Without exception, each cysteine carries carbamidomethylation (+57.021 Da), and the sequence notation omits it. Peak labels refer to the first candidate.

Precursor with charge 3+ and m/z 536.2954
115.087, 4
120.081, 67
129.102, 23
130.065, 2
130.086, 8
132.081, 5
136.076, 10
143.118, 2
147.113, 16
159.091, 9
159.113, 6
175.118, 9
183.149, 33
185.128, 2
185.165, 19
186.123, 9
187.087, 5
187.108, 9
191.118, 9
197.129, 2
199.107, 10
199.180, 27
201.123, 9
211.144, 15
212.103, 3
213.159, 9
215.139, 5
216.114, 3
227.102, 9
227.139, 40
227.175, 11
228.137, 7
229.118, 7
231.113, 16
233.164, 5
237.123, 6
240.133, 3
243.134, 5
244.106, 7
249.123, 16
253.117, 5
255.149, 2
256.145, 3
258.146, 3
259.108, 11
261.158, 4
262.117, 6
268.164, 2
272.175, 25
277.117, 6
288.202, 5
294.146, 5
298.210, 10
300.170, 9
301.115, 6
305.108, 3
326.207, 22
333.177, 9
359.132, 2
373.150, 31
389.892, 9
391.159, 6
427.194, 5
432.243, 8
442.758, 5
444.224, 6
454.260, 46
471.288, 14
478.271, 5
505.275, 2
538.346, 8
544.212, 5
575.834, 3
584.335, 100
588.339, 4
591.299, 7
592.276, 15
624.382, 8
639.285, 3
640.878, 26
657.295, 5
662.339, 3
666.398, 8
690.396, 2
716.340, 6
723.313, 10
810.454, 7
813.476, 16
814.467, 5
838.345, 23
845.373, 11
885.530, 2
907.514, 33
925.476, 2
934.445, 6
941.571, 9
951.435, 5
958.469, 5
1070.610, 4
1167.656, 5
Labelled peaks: y1 147.113, y3++ 159.113, y6 624.382, y7 810.454, y8 907.514, y8++ 454.260, b2 277.117, b3 391.159, y1-H2O 129.102, y1-NH3 130.086, b2-H2O 259.108, b3-H2O 373.150, a2 249.123, PWGHI internal 591.299, PWGHIA internal 662.339, immonium F 120.081, immonium W 159.091
Sequences that fit:
- EFNVPIPWGHIAVK | very high, 99%
Modifications: none | Monoisotopic mass: 1605.8667 Da | Matched intensity: 28% | Cleavages seen: 7 of 13 | Species: Psylliodes chrysocephalus | Precursor neutral mass: 1605.864 Da

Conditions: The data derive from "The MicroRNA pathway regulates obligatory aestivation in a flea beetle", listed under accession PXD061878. Sample from Psylliodes chrysocephalus. The sample: material: whole body, adult females (pool of 4). Protease used: trypsin. The spectra come from Q Exactive, and fragmentation was by HCD.